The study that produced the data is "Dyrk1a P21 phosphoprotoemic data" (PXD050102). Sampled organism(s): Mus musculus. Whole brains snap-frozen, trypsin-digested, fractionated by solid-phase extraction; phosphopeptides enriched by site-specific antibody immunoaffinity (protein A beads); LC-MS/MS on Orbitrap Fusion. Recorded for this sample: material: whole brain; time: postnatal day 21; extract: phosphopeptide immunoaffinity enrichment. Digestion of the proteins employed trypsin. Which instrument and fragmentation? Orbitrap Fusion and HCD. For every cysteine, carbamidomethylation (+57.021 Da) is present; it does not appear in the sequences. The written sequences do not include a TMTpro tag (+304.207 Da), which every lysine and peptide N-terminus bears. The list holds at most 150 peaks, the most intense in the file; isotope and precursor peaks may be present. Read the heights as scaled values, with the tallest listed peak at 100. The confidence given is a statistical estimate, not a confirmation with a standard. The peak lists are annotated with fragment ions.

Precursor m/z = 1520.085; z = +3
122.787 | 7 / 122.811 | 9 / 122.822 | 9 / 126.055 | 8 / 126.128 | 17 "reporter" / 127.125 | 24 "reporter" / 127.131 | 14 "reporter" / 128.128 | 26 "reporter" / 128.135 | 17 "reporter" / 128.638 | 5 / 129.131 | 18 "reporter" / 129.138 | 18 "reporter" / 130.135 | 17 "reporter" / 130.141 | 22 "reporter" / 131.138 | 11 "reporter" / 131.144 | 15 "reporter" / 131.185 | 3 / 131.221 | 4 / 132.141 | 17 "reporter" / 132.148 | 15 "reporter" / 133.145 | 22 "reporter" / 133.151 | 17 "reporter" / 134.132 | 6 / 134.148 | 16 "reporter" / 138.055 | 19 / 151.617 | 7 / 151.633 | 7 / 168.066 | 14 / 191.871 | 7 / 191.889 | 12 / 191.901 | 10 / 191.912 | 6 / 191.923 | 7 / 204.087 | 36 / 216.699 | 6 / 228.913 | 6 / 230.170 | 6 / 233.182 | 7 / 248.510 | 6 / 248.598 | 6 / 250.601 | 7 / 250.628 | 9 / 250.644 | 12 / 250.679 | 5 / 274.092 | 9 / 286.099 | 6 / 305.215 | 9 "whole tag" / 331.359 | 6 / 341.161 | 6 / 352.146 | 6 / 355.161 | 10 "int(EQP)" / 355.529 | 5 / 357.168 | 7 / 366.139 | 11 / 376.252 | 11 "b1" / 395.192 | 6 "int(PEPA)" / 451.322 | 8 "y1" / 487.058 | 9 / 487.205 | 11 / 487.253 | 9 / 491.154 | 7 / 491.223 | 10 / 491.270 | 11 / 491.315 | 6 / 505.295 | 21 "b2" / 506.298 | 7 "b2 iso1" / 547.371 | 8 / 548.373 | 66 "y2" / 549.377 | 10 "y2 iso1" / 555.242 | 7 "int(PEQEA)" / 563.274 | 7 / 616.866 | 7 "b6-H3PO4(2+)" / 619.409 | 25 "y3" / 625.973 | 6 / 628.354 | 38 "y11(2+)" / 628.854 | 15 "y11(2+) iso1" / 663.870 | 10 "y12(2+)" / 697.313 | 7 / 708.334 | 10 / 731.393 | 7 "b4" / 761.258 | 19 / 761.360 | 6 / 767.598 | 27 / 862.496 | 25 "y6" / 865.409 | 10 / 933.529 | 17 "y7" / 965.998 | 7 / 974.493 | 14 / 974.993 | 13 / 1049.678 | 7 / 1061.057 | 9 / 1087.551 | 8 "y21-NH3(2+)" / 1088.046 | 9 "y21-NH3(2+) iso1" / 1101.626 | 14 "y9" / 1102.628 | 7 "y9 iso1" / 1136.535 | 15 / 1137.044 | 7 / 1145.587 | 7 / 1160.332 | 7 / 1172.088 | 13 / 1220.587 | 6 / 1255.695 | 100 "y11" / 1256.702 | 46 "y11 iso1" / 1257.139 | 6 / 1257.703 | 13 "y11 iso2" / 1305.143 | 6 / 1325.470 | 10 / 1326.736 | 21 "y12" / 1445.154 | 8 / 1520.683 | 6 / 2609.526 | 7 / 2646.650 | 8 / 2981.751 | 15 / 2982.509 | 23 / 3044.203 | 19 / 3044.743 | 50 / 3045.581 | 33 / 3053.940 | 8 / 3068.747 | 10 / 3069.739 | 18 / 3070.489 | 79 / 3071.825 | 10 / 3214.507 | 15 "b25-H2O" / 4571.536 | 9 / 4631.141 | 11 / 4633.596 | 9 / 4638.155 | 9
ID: AEPEKS(ph)EGAAEEQPEPAPAPEQEAAAPGPAAGGEAPK
Assignment confidence: highly likely, 90%
PTMs: phosphorylation on S6
Chemical formula: C175[13C]21H309N44[15N]6O71P
Calculated mass: 4557.2370 Da
Explained intensity: 47%
Protein match: Brain acid soluble protein 1 (Basp1, Q91XV3)
Location: 87-123